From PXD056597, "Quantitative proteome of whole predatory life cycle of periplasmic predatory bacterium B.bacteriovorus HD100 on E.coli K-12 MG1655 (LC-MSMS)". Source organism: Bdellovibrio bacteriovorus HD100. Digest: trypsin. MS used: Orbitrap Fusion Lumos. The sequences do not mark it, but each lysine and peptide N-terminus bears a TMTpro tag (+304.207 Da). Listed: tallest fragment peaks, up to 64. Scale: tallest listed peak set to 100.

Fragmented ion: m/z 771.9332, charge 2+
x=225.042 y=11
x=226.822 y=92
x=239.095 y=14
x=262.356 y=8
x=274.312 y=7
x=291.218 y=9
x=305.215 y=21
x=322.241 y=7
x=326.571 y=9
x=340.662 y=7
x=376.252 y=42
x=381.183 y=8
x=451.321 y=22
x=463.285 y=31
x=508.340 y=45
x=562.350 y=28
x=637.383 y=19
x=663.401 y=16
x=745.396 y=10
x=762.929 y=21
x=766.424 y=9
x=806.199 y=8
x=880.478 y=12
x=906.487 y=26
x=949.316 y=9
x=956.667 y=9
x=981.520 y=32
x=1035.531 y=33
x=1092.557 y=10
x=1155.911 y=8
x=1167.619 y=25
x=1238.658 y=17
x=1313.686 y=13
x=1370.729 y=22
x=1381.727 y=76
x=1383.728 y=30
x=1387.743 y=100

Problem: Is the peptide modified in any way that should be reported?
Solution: No modification to report.

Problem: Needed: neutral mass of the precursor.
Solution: Taking the proton mass 1.00728 off the m/z and then multiplying by 2 gives 1541.852 Da.

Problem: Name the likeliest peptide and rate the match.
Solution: ASVTNEEGK
Match probability: 99%
Not ruled out: none close

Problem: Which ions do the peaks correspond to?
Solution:
y1 +K: 451.32
y2 +G: 508.34
y3 +E: 637.38
y4 +E: 766.42
y5 +N: 880.48
y6 +T: 981.52
y8 +SV: 1167.62
b1 +A: 376.25
b2 +S: 463.29
b3 +V: 562.35
b4 +T: 663.40
b6 +NE: 906.49
b7 +E: 1035.53
b8 +G: 1092.56
prec-H2O^2: 762.93
cleaved tag: 305.22